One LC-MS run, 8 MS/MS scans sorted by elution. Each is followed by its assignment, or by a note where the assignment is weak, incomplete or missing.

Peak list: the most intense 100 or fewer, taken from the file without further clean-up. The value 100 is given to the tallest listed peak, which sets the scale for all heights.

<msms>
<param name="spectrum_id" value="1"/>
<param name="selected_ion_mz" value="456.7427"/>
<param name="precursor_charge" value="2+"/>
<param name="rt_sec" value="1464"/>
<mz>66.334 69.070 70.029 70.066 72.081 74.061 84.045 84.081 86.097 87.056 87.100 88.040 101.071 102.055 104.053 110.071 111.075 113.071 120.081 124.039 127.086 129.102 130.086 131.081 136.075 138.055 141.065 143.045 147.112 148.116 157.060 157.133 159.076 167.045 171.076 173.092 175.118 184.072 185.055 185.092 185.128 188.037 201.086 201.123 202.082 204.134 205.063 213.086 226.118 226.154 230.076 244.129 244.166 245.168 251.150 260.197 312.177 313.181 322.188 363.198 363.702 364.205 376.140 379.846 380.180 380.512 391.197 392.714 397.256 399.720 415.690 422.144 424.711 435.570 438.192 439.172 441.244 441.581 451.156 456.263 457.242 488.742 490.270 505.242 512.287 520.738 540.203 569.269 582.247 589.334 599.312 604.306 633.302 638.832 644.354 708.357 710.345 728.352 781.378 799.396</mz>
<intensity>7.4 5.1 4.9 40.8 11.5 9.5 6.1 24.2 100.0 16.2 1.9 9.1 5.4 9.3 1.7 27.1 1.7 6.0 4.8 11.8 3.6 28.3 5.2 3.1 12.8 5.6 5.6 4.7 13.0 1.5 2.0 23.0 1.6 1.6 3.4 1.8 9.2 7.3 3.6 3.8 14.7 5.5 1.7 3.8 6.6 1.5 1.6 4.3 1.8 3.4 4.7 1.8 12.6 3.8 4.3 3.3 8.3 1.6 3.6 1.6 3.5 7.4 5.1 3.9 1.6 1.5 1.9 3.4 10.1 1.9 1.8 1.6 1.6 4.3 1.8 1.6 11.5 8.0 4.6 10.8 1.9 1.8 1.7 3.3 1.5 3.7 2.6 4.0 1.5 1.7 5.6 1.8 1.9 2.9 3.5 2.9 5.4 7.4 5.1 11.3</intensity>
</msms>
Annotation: none
First choice: no confident match

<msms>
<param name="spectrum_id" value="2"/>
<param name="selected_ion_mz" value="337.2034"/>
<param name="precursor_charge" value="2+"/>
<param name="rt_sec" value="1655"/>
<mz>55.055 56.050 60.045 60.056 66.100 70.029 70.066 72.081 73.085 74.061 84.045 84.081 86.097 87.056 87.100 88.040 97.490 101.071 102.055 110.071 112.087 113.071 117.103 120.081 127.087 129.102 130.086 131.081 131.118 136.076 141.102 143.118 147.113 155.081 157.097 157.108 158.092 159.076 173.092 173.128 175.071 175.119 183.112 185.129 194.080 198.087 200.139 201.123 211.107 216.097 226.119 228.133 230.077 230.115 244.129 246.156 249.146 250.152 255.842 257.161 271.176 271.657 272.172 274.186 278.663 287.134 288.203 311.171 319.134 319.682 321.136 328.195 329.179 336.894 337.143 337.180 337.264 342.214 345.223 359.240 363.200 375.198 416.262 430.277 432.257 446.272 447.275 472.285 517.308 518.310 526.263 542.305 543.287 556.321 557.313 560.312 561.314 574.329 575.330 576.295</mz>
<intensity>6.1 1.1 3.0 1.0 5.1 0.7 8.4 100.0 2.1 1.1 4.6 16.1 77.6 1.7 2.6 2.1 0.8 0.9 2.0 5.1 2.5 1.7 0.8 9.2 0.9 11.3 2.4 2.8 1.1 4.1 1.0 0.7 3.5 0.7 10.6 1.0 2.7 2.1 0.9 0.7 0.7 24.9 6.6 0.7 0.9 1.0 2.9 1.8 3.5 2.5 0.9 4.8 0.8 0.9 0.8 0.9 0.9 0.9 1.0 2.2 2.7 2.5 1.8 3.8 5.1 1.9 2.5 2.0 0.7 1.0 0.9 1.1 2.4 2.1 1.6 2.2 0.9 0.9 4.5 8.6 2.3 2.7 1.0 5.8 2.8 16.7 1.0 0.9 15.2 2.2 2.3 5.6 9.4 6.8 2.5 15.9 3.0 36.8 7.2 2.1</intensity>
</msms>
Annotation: 60.045 (Imm-S), 72.081 (Imm-V), 73.085 (Imm-V isotope), 86.097 (Imm-L/I), 87.100 (Imm-L/I isotope), 112.087 (Imm-R-NH3), 129.102 (a2), 131.081 (SA-CO internal), 157.097 (b2), 157.108 (y1-H2O), 158.092 (y1-NH3), 159.076 (SA internal), 175.119 (y1), 185.129 (AL internal), 198.087 (GSA-H2O internal), 216.097 (GSA internal), 226.119 (b3-H2O), 230.115 (SAA internal), 244.129 (b3), 250.152 (y5-H2O++), 271.176 (y2-NH3), 278.663 (y6-H2O++), 287.134 (GSAA internal), 288.203 (y2), 328.195 (precursor-H2O++), 342.214 (y3-NH3), 359.240 (y3), 430.277 (y4), 517.308 (y5), 518.310 (y5 isotope), 556.321 (y6-H2O), 574.329 (y6), 575.330 (y6 isotope)
First choice: VGSAALR
Confidence: good, 95%
Calculated mass: 672.3919 Da
Source protein: Treacle protein (Tcof1, O08784)
Order not shown by the fragments: none

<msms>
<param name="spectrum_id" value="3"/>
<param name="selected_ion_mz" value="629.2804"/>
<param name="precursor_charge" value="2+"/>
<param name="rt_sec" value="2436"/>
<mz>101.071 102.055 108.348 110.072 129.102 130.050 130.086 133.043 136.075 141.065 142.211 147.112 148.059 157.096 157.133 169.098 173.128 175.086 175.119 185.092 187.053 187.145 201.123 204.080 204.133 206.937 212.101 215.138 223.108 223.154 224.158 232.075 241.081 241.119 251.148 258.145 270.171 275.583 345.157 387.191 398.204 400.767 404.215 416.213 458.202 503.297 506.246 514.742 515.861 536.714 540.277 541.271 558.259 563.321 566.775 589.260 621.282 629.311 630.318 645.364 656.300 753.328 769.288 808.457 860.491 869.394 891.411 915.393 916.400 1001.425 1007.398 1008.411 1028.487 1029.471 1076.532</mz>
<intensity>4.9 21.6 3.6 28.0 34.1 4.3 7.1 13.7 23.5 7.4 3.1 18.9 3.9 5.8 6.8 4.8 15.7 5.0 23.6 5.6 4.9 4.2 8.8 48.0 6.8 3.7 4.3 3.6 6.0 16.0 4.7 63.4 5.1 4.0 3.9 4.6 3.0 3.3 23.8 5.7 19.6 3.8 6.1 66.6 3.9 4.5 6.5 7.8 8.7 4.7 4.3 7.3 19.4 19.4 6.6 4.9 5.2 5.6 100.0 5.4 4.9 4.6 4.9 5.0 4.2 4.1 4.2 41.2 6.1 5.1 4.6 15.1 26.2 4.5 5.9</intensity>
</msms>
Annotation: none
First choice: unknown

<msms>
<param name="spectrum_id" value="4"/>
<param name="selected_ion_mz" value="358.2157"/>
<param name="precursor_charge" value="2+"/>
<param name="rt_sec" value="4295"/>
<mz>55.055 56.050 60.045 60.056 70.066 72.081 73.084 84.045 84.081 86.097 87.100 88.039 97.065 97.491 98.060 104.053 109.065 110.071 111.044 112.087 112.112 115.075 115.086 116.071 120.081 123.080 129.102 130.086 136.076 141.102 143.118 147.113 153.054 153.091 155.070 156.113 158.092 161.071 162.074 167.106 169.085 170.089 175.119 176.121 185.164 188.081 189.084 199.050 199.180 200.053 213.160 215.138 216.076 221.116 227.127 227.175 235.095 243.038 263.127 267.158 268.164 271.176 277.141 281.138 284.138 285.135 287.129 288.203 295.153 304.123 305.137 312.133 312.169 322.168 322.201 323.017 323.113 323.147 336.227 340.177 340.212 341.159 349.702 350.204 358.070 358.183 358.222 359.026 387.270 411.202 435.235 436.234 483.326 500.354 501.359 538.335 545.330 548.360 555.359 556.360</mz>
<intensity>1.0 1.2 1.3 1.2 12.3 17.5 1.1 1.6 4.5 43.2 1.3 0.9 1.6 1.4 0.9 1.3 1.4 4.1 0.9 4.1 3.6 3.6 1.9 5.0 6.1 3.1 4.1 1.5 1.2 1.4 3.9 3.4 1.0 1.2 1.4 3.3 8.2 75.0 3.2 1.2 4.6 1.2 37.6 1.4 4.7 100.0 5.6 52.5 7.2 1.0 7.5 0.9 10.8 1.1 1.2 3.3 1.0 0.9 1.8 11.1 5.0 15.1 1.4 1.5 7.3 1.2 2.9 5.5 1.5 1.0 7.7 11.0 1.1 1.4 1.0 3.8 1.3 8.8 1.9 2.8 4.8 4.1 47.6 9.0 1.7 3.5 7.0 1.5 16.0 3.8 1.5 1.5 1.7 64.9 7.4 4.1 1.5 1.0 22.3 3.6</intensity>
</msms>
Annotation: none
First choice: no peptide assigned

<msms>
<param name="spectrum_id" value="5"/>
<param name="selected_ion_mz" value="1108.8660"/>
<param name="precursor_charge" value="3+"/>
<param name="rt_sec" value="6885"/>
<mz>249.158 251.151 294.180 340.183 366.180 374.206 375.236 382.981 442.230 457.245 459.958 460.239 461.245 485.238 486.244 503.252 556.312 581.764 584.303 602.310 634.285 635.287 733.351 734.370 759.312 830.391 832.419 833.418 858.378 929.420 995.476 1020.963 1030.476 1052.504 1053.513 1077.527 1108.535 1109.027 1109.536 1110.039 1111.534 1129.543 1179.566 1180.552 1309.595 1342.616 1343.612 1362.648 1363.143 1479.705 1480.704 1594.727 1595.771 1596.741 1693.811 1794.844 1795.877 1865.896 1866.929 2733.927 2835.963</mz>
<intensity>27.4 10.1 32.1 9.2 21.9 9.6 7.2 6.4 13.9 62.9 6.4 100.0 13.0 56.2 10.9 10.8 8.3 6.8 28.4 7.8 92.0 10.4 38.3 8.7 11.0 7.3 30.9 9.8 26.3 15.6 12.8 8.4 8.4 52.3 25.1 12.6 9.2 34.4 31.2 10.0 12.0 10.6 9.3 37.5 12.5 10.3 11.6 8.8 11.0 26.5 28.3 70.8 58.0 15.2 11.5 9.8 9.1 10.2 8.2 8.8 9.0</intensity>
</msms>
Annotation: none
First choice: unknown

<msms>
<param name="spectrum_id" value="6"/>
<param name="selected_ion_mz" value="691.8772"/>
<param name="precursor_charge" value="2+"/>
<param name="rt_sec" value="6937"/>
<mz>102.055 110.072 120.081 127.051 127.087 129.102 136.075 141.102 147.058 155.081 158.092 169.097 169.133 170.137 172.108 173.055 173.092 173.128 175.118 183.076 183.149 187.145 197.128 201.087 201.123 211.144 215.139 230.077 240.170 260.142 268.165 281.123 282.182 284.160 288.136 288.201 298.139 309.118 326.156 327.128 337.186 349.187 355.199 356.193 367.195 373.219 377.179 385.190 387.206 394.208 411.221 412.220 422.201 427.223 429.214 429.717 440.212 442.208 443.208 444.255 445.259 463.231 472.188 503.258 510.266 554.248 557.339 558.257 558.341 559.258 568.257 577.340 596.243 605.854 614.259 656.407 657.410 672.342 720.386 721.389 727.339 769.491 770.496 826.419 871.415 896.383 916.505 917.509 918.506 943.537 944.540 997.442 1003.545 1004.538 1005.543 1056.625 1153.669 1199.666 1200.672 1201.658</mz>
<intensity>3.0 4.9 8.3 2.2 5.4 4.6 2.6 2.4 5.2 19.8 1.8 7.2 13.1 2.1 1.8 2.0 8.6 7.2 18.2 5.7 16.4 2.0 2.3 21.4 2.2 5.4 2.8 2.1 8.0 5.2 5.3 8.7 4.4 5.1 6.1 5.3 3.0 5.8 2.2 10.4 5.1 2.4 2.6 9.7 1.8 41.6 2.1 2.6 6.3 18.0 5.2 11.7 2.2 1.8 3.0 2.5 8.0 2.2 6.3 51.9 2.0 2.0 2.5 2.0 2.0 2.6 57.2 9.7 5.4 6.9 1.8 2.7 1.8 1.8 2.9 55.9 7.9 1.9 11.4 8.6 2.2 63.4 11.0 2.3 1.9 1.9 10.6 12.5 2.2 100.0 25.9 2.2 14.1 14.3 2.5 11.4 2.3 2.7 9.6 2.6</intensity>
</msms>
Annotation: none
First choice: unassigned
Part of the spectrum fits: EALPALEM(ox)PVSPVTTTEIR/3 at m/z 690.70, with 175.118 (y1), 201.087 (b2), 288.201 (y2), 411.221 (b4), 720.386 (y6), 916.505 (y8), 1003.545 (y9), 1199.666 (y11)

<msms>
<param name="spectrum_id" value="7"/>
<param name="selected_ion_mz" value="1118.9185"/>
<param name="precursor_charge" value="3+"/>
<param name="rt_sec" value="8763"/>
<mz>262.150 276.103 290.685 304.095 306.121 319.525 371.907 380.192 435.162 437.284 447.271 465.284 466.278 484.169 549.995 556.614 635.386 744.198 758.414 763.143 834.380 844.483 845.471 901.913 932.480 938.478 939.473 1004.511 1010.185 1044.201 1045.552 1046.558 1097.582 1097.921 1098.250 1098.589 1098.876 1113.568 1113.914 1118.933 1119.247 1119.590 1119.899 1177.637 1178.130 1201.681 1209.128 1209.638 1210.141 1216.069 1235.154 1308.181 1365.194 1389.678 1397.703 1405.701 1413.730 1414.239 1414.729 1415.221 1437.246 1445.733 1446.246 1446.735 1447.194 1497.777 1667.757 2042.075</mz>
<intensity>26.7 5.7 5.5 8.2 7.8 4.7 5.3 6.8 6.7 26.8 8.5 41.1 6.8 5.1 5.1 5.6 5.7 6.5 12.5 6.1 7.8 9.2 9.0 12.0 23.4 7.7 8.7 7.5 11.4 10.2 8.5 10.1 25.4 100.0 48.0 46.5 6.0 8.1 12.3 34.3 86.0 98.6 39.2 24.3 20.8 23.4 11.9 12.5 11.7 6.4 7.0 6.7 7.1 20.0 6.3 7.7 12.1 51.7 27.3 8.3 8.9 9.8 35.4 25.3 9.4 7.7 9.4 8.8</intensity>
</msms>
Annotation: none
First choice: none found

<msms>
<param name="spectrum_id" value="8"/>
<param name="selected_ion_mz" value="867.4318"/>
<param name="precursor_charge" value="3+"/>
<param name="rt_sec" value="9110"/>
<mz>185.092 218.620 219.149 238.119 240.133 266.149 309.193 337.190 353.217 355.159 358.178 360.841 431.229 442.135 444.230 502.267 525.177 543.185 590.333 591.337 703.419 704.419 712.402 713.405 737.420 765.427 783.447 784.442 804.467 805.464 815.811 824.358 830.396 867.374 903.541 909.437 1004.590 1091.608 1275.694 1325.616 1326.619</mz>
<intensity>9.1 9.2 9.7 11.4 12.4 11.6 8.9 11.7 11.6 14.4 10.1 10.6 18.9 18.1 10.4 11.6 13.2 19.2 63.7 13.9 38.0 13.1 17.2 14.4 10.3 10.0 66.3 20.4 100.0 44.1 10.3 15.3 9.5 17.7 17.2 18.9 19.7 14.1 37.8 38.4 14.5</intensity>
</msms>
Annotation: none
First choice: unidentified

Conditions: The sample is from Mus musculus. Conditions of this sample: strain: Pkd1 flox/flox; Pax8rtTA; TetOCre; material: primary kidney cell culture; extract: anti-Anks3 immunoprecipitate, 75 kDa gel band. Enzyme used for proteolysis: trypsin. MS instrument: Q Exactive Plus.